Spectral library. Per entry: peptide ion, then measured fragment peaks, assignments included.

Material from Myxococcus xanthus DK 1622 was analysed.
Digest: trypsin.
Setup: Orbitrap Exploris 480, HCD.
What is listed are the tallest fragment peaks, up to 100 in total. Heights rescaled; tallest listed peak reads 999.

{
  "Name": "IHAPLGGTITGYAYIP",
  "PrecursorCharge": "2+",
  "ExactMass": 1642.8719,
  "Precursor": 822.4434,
  "ions": {"251.103": 64,"251.151": [97, "b2"],"276.165": 112,"277.117": 126,"284.125": 94,"292.130": [75, "internal GYA"],"304.113": 118,"304.161": 75,"322.143": 95,"322.187": [163, "b3"],"328.671": 57,"375.199": 95,"467.174": 119,"471.260": 132,"472.271": [75, "b10-H2O++"],"476.248": 207,"500.781": [173, "b11-H2O++"],"504.203": 59,"509.787": [58, "b11++"],"522.219": 61,"547.286": 192,"556.226": 70,"570.294": 134,"577.324": 257,"582.313": [140, "b12-H2O++"],"591.320": [265, "b12++"],"603.821": 60,"612.836": 143,"617.836": [233, "b13-H2O++"],"626.838": [593, "b13++"],"632.273": 59,"634.316": 750,"642.823": 62,"643.313": 73,"650.294": 86,"651.824": 74,"656.346": 60,"675.346": 57,"699.365": [138, "b14-H2O++"],"708.366": [192, "b14++"],"721.345": 67,"729.400": [103, "b8-H2O"],"742.431": 71,"745.346": 108,"763.360": 809,"773.426": 132,"794.410": 63,"804.396": 89,"814.411": 61,"832.444": 63,"842.494": [78, "b9-H2O"],"843.508": 83,"849.408": 79,"859.400": 60,"860.488": 147,"877.406": 163,"886.473": 67,"889.484": 77,"910.428": 773,"914.540": 224,"920.464": 81,"921.447": 60,"931.481": 102,"941.501": 129,"942.523": 139,"948.466": 60,"958.469": 139,"961.545": [105, "b10"],"976.469": 284,"984.485": 90,"985.536": 83,"998.537": 127,"1000.513": 60,"1018.568": [282, "b11"],"1023.507": 216,"1044.544": 129,"1046.560": 75,"1076.523": 80,"1094.539": 105,"1107.521": 57,"1111.607": 61,"1138.539": 168,"1139.551": 269,"1144.621": 63,"1145.575": 70,"1173.583": 110,"1181.635": [214, "b12"],"1189.560": 62,"1190.575": 63,"1213.680": 57,"1230.589": 69,"1239.597": 107,"1252.670": [912, "b13"],"1290.603": 76,"1326.610": 120,"1387.723": 89,"1415.736": [999, "b14"],"1442.642": 142,"1489.683": 94,"1528.802": [237, "b15"]}
}
Conf.: firm

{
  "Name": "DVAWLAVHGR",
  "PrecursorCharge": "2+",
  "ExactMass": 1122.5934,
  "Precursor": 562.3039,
  "ions": {"258.123": [247, "internal AW"],"268.166": 84,"272.176": 84,"284.124": 149,"286.139": [390, "b3"],"288.204": 36,"300.166": 42,"301.131": 32,"326.699": [56, "y6++"],"369.198": [247, "y3"],"371.207": [76, "internal AWL"],"383.191": 43,"399.224": 34,"402.245": 39,"411.224": [132, "y7-NH3++"],"419.737": [234, "y7++"],"425.261": 48,"427.199": 44,"429.744": 32,"444.225": [69, "a4"],"447.913": 41,"448.262": 30,"450.239": 166,"455.257": [236, "y8++"],"461.252": 64,"468.267": [244, "y4"],"472.220": [155, "b4"],"480.742": 49,"486.241": 37,"497.282": 37,"505.291": 29,"507.753": 32,"518.269": 30,"537.284": 68,"537.780": 72,"539.305": [999, "y5"],"540.163": 37,"553.317": 103,"554.313": 29,"555.328": 70,"557.296": 34,"574.324": 55,"575.276": 48,"576.324": 43,"585.298": [64, "b5"],"586.316": 36,"600.787": 75,"603.050": 31,"622.839": 62,"626.368": 109,"635.358": [35, "y6-NH3"],"643.277": 42,"652.390": [920, "y6"],"653.263": 37,"656.347": [37, "b6"],"665.315": 49,"670.355": 36,"670.861": 88,"671.362": 133,"676.312": 30,"685.321": 46,"693.818": 470,"703.374": 43,"714.332": 37,"716.384": 79,"719.338": 44,"728.876": 45,"737.826": 58,"746.418": 73,"750.361": 389,"751.872": 34,"752.351": 44,"753.415": 29,"758.868": 31,"767.383": 35,"768.278": 39,"769.294": 33,"776.842": 29,"812.438": 57,"821.446": [36, "y7-NH3"],"823.417": 28,"832.423": 35,"833.409": 34,"838.469": [515, "y7"],"854.474": 144,"861.460": 101,"862.450": 117,"881.445": 48,"892.480": 36,"899.482": 86,"903.473": 31,"909.507": [409, "y8"],"943.477": 53,"944.499": 89,"959.464": 112,"960.473": 177,"974.544": 49,"1072.551": 37,"1073.560": 148,"1074.556": 199}
}
Conf.: firm

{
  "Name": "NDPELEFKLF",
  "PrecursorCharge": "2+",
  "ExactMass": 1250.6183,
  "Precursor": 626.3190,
  "ions": {"276.172": 195,"277.118": 999,"279.170": [187, "y2"],"332.199": 158,"335.691": 149,"350.571": 127,"398.289": 162,"407.264": [174, "y3"],"458.298": 407,"469.229": [179, "internal PELE"],"488.763": 135,"495.039": 119,"511.782": [942, "y8++"],"518.295": [170, "internal LEFK"],"554.338": [141, "y4"],"573.330": 155,"616.293": 165,"616.856": 136,"617.303": [208, "precursor-H2O++"],"670.376": 604,"698.314": 147,"744.394": [129, "internal PELEFK"],"796.461": [287, "y6"],"800.446": 216,"832.432": 162,"837.421": 173,"838.445": 189,"857.472": 170,"925.506": [195, "y7"],"1022.562": [446, "y8"],"1026.861": 134}
}
Conf.: firm

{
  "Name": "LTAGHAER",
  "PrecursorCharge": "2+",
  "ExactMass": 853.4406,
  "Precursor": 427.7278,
  "ions": {"256.633": [225, "y4++"],"258.101": 21,"260.197": 25,"266.123": [46, "internal AGH"],"266.655": 31,"268.168": [62, "b3-H2O"],"274.187": 104,"275.126": 95,"280.651": 20,"285.143": [266, "y5++"],"289.164": 23,"296.166": 101,"298.142": 25,"300.155": 23,"304.162": [40, "y2"],"314.136": 32,"320.662": [507, "y6++"],"328.166": 33,"330.113": 133,"331.200": 26,"337.160": [29, "internal AGHA"],"338.146": [27, "internal HAE"],"340.187": 35,"343.202": 26,"344.663": 25,"353.171": 40,"358.166": 21,"359.027": 17,"359.863": 40,"362.180": [92, "y7-H2O++"],"367.174": [24, "internal TAGH"],"370.227": 51,"371.186": [709, "y7++"],"375.199": [221, "y3"],"376.176": 172,"379.209": 155,"384.235": 19,"385.179": 23,"385.258": 49,"387.201": 257,"387.262": 20,"396.212": 17,"400.266": 36,"401.149": 19,"406.533": 19,"412.538": 35,"418.722": [131, "precursor-H2O++"],"419.771": 22,"422.206": 27,"423.236": 20,"437.253": 105,"438.208": 17,"447.210": 136,"452.266": 27,"453.208": 27,"462.775": 31,"463.276": 39,"466.208": 28,"472.223": 35,"477.251": 18,"480.264": 17,"481.261": 17,"490.265": 19,"494.232": 71,"498.782": 22,"507.285": 19,"507.781": 33,"508.288": 199,"512.256": [166, "y4"],"518.277": 26,"529.301": 20,"532.304": 19,"534.302": 42,"535.767": 17,"538.796": 27,"539.298": 38,"540.287": 24,"542.284": 19,"552.272": 30,"560.296": 64,"569.280": [445, "y5"],"569.393": 21,"591.333": 31,"594.321": 27,"595.284": 168,"619.311": 21,"623.298": 44,"640.317": [999, "y6"],"640.455": 26,"652.350": 19,"655.332": 39,"674.371": 25,"681.323": 22,"688.313": 25,"705.333": 36,"706.313": 77,"723.347": [92, "y7-H2O"],"733.345": 20,"741.364": [536, "y7"],"751.345": 82}
}
Conf.: firm

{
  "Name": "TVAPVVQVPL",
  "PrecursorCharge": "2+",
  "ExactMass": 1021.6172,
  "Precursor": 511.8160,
  "ions": {"268.166": [220, "internal VAP"],"268.200": 65,"272.161": [243, "b3"],"282.182": 54,"283.182": 42,"284.179": 154,"285.194": 66,"292.672": 87,"296.158": 73,"296.197": [480, "internal PVV"],"299.173": 48,"307.177": 43,"311.172": 74,"313.224": 182,"327.201": [195, "internal VVQ"],"327.245": 60,"328.224": [267, "y3"],"339.240": 108,"344.187": 47,"346.143": 48,"348.209": 105,"353.222": 81,"355.235": 65,"357.200": 79,"362.200": 96,"366.213": 43,"367.235": [217, "internal VAPV"],"369.216": [119, "b4"],"379.238": 73,"384.255": 53,"396.259": 88,"397.243": 60,"400.215": 46,"410.242": 99,"411.224": 60,"413.233": 47,"421.725": 77,"424.255": [999, "internal PVVQ"],"428.252": 49,"431.238": 65,"441.279": 41,"450.273": [124, "b5-H2O"],"467.303": 45,"468.283": [311, "b5"],"478.271": 133,"481.278": 119,"482.271": 107,"495.290": 371,"496.302": 136,"499.273": 149,"506.307": 45,"523.325": [734, "internal PVVQV"],"539.361": [78, "a6"],"549.339": [232, "b6-H2O"],"566.363": 111,"567.355": [310, "b6"],"569.377": 533,"577.326": 44,"578.342": 83,"584.370": 62,"594.361": 555,"596.349": 59,"604.255": 64,"606.360": 189,"612.349": 127,"624.376": 132,"632.344": 49,"667.418": [78, "a7"],"668.451": 251,"677.395": [403, "b7-H2O"],"695.409": [552, "b7"],"705.432": 84,"723.418": 58,"741.387": 191,"776.464": [129, "b8-H2O"],"781.529": 148,"794.477": [247, "b8"],"827.464": 147,"840.449": 66,"842.433": 238,"843.449": 138,"888.448": 64,"889.467": 42,"955.518": 140,"1055.601": 67}
}
Conf.: firm